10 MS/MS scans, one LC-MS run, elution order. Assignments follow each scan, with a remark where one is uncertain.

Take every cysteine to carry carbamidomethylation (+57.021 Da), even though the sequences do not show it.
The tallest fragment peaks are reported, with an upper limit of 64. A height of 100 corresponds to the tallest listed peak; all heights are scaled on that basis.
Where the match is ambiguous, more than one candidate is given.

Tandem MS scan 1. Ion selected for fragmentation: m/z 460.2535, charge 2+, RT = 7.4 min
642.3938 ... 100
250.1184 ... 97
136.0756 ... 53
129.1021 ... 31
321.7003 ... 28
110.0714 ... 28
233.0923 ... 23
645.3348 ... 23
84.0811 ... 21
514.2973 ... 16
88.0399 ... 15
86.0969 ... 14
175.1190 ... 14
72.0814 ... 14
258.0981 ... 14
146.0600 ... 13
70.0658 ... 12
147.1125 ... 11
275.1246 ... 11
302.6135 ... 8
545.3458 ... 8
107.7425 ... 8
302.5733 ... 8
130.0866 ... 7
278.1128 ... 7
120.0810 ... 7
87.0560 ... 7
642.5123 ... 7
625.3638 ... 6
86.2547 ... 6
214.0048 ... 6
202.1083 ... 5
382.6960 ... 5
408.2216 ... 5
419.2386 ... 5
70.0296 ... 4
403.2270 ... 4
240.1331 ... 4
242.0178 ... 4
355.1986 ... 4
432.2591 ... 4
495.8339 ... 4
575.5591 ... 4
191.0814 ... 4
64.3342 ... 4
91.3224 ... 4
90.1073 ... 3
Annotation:
y1 +K	147.11
y3 +RE	432.26
y4 +L	545.35
y5 +P	642.39
y5++	321.70
y6++ +Y	403.23
b2 +NY	278.11
y1-H2O	129.10
y1-NH3	130.09
y5-NH3	625.36
a1	87.06
a2	250.12
imm P	70.07
imm K-NH3	84.08
imm L/I	86.10
imm Y	136.08
Assignment: NYPLREK, 80%; or anything else, 20%
Observed mass: 918.492 Da

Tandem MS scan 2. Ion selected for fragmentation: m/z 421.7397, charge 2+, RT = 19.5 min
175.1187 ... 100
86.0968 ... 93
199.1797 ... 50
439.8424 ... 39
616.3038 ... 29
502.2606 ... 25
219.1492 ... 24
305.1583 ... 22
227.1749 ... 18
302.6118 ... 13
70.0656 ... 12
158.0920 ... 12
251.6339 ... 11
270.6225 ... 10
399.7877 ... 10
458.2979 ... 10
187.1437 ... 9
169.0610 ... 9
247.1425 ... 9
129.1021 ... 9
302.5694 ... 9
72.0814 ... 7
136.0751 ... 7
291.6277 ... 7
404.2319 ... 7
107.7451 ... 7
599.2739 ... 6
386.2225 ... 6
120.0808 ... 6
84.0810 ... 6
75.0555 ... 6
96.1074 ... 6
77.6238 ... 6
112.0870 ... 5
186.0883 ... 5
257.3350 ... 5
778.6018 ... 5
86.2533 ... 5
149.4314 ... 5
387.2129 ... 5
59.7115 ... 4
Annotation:
y1 +R	175.12
y4 +PTE	502.26
y4++	251.63
y5 +N	616.30
b2 +LL	227.17
y1-NH3	158.09
y5-NH3	599.27
a2	199.18
imm P	70.07
imm L/I	86.10
imm R-NH3	112.09
Assignment: LLNPTER, 40%; or anything else, 60%
Observed mass: 841.465 Da

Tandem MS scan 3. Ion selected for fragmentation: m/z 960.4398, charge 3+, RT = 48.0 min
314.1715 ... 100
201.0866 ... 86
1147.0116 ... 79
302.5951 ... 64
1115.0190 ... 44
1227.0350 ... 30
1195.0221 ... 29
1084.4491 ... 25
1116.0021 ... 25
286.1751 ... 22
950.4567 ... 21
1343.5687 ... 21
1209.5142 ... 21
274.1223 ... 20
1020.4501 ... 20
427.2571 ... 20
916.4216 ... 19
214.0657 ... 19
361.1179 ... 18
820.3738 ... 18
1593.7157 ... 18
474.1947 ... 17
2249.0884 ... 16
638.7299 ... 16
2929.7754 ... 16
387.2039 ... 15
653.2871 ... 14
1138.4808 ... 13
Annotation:
y6	653.29
y11	1084.45
y14 +STA	1343.57
y16 +HI	1593.72
y23++	1147.01
y24++ +C	1227.04
b2 +AE	201.09
b3 +I	314.17
b4 +I	427.26
y12-NH3	1138.48
y23-CH4SO++	1115.02
y24-CH4SO++	1195.02
a3	286.18
int IC	274.12
int IIC	387.20
Assignment: AEIICPASDISEHISTAGTEGSGTSNM[+15.9949]K, 90%
Chemical formula: C116H191N33O48S2 | Intensity explained: 65% | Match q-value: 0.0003 | Observed mass: 2878.298 Da

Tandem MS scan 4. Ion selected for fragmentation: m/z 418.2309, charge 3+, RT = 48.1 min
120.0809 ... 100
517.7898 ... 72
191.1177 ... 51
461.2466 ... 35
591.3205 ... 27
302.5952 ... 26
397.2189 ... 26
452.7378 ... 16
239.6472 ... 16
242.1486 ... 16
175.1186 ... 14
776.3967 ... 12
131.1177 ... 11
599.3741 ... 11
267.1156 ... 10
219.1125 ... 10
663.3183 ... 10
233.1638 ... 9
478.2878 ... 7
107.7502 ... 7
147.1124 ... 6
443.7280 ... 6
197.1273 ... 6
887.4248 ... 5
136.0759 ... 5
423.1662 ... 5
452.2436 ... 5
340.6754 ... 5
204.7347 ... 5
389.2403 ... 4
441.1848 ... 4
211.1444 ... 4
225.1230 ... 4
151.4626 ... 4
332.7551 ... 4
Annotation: none
Assignment: none found
Observed mass: 1251.671 Da

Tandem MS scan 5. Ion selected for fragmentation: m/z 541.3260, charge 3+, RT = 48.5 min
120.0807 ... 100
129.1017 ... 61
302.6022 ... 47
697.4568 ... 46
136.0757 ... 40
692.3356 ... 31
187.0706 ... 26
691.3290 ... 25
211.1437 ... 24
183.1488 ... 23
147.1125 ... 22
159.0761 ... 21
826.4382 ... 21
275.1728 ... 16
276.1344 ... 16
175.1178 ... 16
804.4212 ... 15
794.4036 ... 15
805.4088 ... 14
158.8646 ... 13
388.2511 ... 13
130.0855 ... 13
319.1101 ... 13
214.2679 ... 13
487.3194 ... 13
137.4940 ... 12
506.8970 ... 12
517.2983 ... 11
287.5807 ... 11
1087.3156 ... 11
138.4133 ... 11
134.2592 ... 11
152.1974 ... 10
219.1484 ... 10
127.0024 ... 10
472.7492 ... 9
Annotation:
y1 +K	147.11
y3 +AG	275.17
y4 +I	388.25
y5 +V	487.32
y7 +PL	697.46
b8	826.44
y1-H2O	129.10
y1-NH3	130.09
Assignment: TKQSGPLNVPLVIAGK, 90%
Chemical formula: C73H128N20O21 | Intensity explained: 27% | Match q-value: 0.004 | Observed mass: 1620.956 Da

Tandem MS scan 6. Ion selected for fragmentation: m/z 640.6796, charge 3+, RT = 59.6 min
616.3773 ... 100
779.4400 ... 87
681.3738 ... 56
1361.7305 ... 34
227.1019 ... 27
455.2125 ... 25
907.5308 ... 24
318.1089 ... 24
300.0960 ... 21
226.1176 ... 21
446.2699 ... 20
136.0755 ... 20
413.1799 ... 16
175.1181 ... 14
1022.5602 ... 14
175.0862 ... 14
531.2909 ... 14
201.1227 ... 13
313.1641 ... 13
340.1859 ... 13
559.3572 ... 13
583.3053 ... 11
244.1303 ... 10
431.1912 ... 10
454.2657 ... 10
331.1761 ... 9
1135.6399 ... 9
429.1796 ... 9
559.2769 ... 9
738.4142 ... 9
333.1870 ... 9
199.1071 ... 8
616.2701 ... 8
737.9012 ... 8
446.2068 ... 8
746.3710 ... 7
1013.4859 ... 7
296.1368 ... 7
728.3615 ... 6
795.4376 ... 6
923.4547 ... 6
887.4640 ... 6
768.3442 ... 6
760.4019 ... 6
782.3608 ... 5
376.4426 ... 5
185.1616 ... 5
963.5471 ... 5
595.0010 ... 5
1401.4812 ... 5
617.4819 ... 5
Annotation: none
Assignment: unidentified
Observed mass: 1919.017 Da

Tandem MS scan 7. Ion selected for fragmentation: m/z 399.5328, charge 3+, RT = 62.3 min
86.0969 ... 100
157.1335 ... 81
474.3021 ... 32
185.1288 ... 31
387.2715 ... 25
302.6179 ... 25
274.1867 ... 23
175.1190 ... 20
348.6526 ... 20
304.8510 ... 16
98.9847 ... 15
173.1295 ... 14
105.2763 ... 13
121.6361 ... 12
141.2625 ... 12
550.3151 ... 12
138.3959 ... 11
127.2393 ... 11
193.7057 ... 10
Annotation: none
Assignment: no peptide assigned
Observed mass: 1195.577 Da

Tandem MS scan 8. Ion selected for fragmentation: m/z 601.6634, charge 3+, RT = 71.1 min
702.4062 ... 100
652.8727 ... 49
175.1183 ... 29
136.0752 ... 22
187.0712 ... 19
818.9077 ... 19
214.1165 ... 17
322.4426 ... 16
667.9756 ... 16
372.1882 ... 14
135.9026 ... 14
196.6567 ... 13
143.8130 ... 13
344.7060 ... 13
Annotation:
y1 +R	175.12
y11++	652.87
y12++ +V	702.41
b2 +AD	187.07
int NV	214.12
Assignment: ADNVVSTLSVLEPFRR, 90%
Chemical formula: C79H131N23O25 | Intensity explained: 61% | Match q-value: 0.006 | Observed mass: 1801.968 Da

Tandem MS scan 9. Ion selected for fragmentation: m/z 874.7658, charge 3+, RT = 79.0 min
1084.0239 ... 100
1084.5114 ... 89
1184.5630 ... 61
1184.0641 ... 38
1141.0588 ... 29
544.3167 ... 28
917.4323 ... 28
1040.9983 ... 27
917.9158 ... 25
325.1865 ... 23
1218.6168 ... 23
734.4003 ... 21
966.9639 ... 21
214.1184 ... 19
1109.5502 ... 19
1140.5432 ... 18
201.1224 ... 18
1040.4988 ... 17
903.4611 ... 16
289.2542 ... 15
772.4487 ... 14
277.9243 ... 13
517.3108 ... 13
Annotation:
y4	544.32
y7 +MLD	903.46
y9 +WE	1218.62
y14++	917.43
y15++ +V	966.96
y16++ +F	1040.50
y17++ +S	1084.02
y18++ +I	1140.54
y19++ +S	1184.06
b4-H2O	325.19
int SI	201.12
y16++ iso1	1041.00
y19++ iso1	1184.56
Assignment: VGVSISFVSNREEWEMLDQIQR, 90%
Chemical formula: C114H180N32O37S | Intensity explained: 62% | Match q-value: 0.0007 | Observed mass: 2621.276 Da

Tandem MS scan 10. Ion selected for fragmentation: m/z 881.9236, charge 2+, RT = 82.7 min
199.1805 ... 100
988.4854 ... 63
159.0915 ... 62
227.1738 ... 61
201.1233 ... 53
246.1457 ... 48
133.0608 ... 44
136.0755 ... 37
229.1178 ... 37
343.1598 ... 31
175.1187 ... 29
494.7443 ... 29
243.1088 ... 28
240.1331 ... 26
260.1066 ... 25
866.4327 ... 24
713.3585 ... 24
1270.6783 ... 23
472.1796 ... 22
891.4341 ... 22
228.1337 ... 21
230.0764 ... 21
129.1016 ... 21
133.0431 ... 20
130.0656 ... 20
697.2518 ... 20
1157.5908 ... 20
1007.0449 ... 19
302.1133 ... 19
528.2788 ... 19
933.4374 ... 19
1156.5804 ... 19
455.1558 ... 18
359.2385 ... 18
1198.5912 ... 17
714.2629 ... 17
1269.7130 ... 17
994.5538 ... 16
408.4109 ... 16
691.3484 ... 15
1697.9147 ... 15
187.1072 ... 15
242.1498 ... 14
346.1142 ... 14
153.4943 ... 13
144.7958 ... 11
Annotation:
y1 +N	133.06
y2 +L	246.15
b2 +LI	227.17
b4 +WD	528.28
b5 +Y	691.35
b7 +NQ	933.44
y2-H2O	228.13
y2-NH3	229.12
a2	199.18
int NDL	343.16
int NQND	472.18
imm Y	136.08
imm W	159.09
Assignment: LIWDYNQNQNDLLN, 90%
Chemical formula: C78H115N21O26 | Intensity explained: 42% | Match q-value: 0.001 | Observed mass: 1761.833 Da

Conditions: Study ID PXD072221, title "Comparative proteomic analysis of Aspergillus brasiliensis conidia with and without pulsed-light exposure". Taxon: Aspergillus brasiliensis CBS 101740. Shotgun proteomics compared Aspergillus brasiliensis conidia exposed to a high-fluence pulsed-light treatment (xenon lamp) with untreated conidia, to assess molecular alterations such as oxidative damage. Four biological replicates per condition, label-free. Conditions of this sample: strain: CBS 101740; material: conidia; treatment: untreated control; dose: 0 J/cm2. The proteins had been digested by trypsin. Note that the instrument was Q Exactive HF.